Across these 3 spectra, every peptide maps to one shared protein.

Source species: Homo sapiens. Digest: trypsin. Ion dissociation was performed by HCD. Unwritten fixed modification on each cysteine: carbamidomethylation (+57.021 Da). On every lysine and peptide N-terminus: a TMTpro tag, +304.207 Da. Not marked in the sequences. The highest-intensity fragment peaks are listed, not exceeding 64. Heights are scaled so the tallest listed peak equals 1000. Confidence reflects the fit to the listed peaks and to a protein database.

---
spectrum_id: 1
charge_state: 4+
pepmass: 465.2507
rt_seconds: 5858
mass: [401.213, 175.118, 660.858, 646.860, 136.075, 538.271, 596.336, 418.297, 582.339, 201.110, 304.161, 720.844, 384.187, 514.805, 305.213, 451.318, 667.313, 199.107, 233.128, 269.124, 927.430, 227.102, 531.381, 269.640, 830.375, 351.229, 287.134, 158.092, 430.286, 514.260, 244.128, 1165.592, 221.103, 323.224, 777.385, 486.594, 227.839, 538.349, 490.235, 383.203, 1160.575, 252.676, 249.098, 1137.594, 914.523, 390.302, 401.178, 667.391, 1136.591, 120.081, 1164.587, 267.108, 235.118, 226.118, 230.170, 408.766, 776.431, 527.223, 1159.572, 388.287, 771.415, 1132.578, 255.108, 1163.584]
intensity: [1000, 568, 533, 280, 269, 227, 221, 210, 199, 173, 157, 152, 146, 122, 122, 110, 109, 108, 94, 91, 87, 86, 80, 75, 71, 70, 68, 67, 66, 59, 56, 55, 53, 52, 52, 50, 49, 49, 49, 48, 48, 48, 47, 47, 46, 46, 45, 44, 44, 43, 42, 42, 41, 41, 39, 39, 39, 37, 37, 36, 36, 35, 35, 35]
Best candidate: LIERDPYEHPER 99%
Marked peaks: 175.12 -> y1 | 304.16 -> y2 | 401.21 -> y3 | 201.11 -> y3^2 | 538.27 -> y4 | 269.64 -> y4^2 | 667.31 -> y5 | 830.38 -> y6 | 927.43 -> y7 | 720.84 -> y11^2 | 418.30 -> b1 | 531.38 -> b2 | 408.77 -> b4^2 | 514.81 -> b6^2 | 596.34 -> b7^2 | 660.86 -> b8^2 | 486.59 -> b9^3 | 158.09 -> y1-NH3 | 287.13 -> y2-NH3 | 383.20 -> y3-H2O | 384.19 -> y3-NH3 | 914.52 -> b5-NH3 | 390.30 -> a1 | 199.11 -> int PE-CO | 227.10 -> int PE | 235.12 -> int HP | 249.10 -> int EH-H2O | 267.11 -> int EH | 401.18 -> int ERD | 514.26 -> int IERD | 527.22 -> int PYEH | 136.08 -> Y immonium | 305.21 -> intact tag

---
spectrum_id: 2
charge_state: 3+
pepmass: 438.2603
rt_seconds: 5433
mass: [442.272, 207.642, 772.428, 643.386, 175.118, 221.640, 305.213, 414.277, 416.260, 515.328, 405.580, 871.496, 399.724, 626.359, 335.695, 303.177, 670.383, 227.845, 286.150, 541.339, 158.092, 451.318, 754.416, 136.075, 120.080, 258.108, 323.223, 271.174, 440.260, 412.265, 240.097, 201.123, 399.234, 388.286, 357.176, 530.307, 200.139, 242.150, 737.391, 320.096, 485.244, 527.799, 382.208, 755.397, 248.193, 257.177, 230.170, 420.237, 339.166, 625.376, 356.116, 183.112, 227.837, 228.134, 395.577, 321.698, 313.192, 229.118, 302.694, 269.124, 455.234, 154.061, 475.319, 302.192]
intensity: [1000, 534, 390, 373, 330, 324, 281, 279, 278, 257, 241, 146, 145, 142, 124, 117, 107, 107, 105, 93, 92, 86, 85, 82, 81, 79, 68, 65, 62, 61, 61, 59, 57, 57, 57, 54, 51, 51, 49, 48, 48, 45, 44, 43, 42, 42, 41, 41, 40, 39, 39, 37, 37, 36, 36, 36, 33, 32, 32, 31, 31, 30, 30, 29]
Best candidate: HVEQVLQR 99%
Marked peaks: 175.12 -> y1 | 303.18 -> y2 | 416.26 -> y3 | 515.33 -> y4 | 643.39 -> y5 | 772.43 -> y6 | 871.50 -> y7 | 442.27 -> b1 | 221.64 -> b1^2 | 541.34 -> b2 | 271.17 -> b2^2 | 670.38 -> b3 | 335.70 -> b3^2 | 399.72 -> b4^2 | 158.09 -> y1-NH3 | 286.15 -> y2-NH3 | 399.23 -> y3-NH3 | 626.36 -> y5-NH3 | 754.42 -> y6-H2O | 755.40 -> y6-NH3 | 414.28 -> a1 | 200.14 -> int QV-CO | 201.12 -> int VE-CO | 228.13 -> int QV | 229.12 -> int VE | 240.10 -> int EQ-H2O | 242.15 -> int LQ | 258.11 -> int EQ | 339.17 -> int VEQ-H2O | 357.18 -> int VEQ | 305.21 -> intact tag

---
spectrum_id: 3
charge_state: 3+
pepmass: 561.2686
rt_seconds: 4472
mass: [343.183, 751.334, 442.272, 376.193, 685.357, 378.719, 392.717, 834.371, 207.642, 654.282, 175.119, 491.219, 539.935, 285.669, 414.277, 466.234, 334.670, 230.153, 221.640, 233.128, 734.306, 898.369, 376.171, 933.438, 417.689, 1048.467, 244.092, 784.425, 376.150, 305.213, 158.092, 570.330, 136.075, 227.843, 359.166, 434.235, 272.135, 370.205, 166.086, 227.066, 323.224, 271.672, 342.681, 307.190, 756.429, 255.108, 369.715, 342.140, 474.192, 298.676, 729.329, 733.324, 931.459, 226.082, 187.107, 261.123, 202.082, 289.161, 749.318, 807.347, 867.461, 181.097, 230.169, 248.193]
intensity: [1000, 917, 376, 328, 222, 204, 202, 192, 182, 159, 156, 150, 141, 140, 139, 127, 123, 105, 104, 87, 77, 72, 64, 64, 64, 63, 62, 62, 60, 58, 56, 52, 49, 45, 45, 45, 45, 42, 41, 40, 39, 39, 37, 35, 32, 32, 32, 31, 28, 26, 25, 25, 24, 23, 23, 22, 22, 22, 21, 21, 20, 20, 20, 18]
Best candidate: HQDVM[+15.9949]PYDSNR 99%
Marked peaks: 175.12 -> y1 | 289.16 -> y2 | 376.19 -> y3 | 491.22 -> y4 | 654.28 -> y5 | 751.33 -> y6 | 376.17 -> y6^2 | 898.37 -> y7 | 442.27 -> b1 | 221.64 -> b1^2 | 570.33 -> b2 | 285.67 -> b2^2 | 685.36 -> b3 | 343.18 -> b3^2 | 784.43 -> b4 | 392.72 -> b4^2 | 931.46 -> b5 | 466.23 -> b5^2 | 158.09 -> y1-NH3 | 272.14 -> y2-NH3 | 359.17 -> y3-NH3 | 474.19 -> y4-NH3 | 733.32 -> y6-H2O | 734.31 -> y6-NH3 | 834.37 -> y7-CH4SO | 933.44 -> y8-CH4SO | 1048.47 -> y9-CH4SO | 334.67 -> b3-NH3^2 | 867.46 -> b5-CH4SO | 414.28 -> a1 | 756.43 -> a4 | 539.94 -> prec-CH4SO^3 | 202.08 -> int SN | 233.13 -> int PY-CO | 244.09 -> int QD | 261.12 -> int PY | 376.15 -> int PYD | 136.08 -> Y immonium | 305.21 -> intact tag

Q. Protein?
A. Tyrosine-protein phosphatase non-receptor type 23 (PTPN23, Q9H3S7).